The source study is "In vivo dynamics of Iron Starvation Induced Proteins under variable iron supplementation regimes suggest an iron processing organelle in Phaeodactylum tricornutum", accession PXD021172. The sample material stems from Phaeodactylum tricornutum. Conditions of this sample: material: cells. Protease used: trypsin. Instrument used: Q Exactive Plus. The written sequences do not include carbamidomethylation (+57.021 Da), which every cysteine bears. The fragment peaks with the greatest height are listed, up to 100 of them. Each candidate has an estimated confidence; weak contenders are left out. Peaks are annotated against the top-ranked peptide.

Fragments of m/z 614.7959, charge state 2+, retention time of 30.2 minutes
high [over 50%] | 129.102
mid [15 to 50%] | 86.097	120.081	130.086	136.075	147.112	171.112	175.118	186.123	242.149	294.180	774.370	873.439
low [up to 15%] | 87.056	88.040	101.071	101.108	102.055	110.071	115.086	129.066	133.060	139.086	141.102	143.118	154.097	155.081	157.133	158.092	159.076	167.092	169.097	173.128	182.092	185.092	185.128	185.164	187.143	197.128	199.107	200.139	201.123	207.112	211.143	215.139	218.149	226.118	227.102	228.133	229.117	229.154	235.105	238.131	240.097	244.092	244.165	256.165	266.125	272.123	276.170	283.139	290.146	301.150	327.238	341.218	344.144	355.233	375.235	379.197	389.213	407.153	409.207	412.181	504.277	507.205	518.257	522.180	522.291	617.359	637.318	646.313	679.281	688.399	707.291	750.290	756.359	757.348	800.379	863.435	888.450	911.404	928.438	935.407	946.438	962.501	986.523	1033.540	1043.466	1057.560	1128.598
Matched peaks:
147.11,y1
294.18,y2
409.21,y3
522.29,y4
637.32,y5
800.38,y6
928.44,y7
1043.47,y8
186.12,b2
301.15,b3
707.29,b6
935.41,b8
129.10,y1-H2O
130.09,y1-NH3
276.17,y2-H2O
504.28,y4-H2O
911.40,y7-NH3
169.10,b2-NH3
283.14,b3-H2O
412.18,b4-NH3
344.14,internal-DLD
407.15,internal-DQY
507.21,internal-YDLD
522.18,internal-DQYD
86.10,immonium L/I
88.04,immonium D
101.07,immonium Q
101.11,immonium K
120.08,immonium F
136.08,immonium Y
Ranking:
* GKDQYDLDFK: secure, 99%
Modifications: none
Elemental formula: C55H81N13O19
Calculated mass: 1227.5772 Da
Matched intensity: 50%
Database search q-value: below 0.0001
Measured neutral mass: 1227.577 Da
Probable second peptide in the scan: VAALVQQEVDR/2 at m/z 614.34, with b2 171.11, y1 175.12, b3 242.15, y2 290.15, b4 355.23, y3 389.21, y4 518.26, y5 646.31, y6 774.37, y7 873.44, y8 986.52, y9 1057.56, y10 1128.60